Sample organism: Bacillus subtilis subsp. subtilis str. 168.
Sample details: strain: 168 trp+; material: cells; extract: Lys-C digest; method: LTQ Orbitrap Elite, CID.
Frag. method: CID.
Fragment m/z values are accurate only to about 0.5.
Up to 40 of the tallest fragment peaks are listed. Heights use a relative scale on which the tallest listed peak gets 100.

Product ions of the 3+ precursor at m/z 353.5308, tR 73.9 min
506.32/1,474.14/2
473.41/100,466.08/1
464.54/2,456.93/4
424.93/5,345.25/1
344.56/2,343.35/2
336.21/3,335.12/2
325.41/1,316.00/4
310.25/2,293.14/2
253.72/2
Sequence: IPRWPFDK (confidence 0.99)
Calculated mass: 1057.5709 Da
Precursor error: -0.3 ppm
Explained intensity: 80%
Cleavages seen: 3 of 7
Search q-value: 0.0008
Order not shown by the fragments: R3-D7
Assignments:
506.32/1 = ?,474.14/2 = ?
473.41/100 = y7^2+,466.08/1 = ?
464.54/2 = ?,456.93/4 = b7^2+
424.93/5 = y6^2+,345.25/1 = ?
344.56/2 = ?,343.35/2 = ?
336.21/3 = ?,335.12/2 = ?
325.41/1 = ?,316.00/4 = ?
310.25/2 = ?,293.14/2 = ?
253.72/2 = ?